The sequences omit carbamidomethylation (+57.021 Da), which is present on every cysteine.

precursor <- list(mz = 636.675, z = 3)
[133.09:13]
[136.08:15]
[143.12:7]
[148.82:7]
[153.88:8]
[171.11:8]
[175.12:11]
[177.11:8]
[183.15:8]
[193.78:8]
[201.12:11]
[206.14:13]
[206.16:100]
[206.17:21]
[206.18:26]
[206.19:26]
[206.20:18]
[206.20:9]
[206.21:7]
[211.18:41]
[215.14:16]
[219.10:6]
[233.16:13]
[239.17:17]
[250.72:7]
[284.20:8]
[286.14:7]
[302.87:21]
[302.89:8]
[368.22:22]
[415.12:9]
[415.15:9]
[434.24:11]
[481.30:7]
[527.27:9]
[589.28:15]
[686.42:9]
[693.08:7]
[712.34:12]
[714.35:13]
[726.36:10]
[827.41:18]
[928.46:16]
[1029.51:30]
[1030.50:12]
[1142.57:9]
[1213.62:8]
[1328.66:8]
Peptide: [Delta:H(2)C(2)]-IVEIVDAITTTAQSHQR
How sure: 85%
Other possibilities: something unlisted - 15%
Share of listed intensity explained: 30% | Bond coverage: 12 of 16 | Protein match: ATP-dependent 6-phosphofructokinase, muscle type (Pfkm, P47857) | Measured neutral mass: 1907.003 Da | Order taken from the database: I1-V2, A12-Q13, S14-Q16
Peak labels: y1 (175.12); a2 (211.18); b2 (239.17); int(VDA) (286.14); b3 (368.22); b4 (481.30); y4 (527.27); y6 (726.36); y7 (827.41); y8 (928.46); y9 (1029.51); y10 (1142.57); y11 (1213.62); y12 (1328.66)

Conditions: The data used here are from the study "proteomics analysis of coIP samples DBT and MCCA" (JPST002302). The biological material was derived from Mus musculus. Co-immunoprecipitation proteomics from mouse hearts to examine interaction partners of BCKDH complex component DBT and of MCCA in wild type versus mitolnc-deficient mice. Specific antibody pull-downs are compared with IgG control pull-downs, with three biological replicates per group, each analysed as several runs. Digestion was done with trypsin. Acquisition: HCD on Q Exactive.